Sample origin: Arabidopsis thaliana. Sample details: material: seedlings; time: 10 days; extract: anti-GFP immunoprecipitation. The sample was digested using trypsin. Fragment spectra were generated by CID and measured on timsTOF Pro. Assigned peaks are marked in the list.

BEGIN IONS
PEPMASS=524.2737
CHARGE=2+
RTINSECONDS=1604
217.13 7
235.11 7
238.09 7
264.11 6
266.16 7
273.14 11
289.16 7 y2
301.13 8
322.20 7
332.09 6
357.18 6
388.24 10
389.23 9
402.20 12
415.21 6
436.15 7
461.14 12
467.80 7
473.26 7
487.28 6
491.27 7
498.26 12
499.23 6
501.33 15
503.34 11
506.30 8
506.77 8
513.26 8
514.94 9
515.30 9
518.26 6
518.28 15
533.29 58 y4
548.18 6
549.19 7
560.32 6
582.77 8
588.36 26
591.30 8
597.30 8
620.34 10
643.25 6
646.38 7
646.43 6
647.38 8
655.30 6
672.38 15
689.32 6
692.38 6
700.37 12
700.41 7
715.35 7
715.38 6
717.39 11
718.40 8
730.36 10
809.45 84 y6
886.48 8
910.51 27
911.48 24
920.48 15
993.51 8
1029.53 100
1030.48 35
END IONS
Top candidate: HTYIPFNR
Assignment confidence: fair, 75%
Neutral mass: 1046.533 Da